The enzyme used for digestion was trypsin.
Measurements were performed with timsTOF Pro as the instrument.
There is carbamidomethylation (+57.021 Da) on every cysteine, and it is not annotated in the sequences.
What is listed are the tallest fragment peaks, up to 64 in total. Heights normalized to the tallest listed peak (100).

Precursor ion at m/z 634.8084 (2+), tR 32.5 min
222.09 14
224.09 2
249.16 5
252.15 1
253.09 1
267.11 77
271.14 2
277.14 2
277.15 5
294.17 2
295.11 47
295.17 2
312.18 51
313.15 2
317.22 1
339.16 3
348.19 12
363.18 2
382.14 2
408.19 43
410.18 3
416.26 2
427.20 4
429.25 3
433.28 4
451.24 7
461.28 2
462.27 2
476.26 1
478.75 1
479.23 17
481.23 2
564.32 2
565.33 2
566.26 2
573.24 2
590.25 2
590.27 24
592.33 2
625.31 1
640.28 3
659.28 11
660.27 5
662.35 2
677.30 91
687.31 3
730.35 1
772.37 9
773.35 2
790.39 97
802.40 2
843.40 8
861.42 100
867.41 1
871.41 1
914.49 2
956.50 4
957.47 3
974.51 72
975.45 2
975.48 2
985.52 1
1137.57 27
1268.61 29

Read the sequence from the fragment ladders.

The precursor m/z of 634.8084 at charge 2+ translates to a neutral mass of 1267.602 Da.

y ions, from the C-terminus, starting at water plus a proton (19.018):
y2 312.18: +293.16 = possibly H + R (order not shown)
y3 427.20: +115.02 = D
y4 590.27: +163.07 = Y
y5 677.30: +87.03 = S
y6 790.39: +113.09 = L/I
y7 861.42: +71.03 = A
y8 974.51: +113.09 = L/I
y9 1137.57: +163.06 = Y
Step from the final y ion to the whole peptide (MH+): 131.04 = M

In the b series, reading runs from the N-terminus and begins at a proton (1.007):
b2 295.11: +294.10 = possibly F + M(+15.99), or M + Y (order not shown)
b3 408.19: +113.08 = L/I
b4 479.23: +71.04 = A

Combined: MYLALSYD(293.16 Da). These steps give only the mass of each gap. Mass does not tell L from I, so L stands for either.

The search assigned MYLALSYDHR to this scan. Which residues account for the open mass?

HR accounts for the 293.16 gap (calc. 293.160).
Calculated mass 1267.602 Da; observed 1267.602 Da.

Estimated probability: 0.99
Fragment ions: 861.42: y7; 790.39: y6; 677.30: y5; 267.11: a2; 974.51: y8; 312.18: y2; 295.11: b2; 408.19: b3; 1268.61: p; 1137.57: y9; 590.27: y4; 479.23: b4; 348.19: int YLA; 659.28: y5-H2O; 772.37: y6-H2O; 451.24: a4; 249.16: int YL-CO; 277.15: int YL; 660.27: y5-NH3; 427.20: y3; 956.50: y8-H2O; 957.47: y8-NH3; 410.18: y3-NH3; 339.16: y5++; 461.28: int YLAL; 573.24: y4-NH3; 294.17: y2-H2O; 253.09: int DH; 478.75: y8-H2O++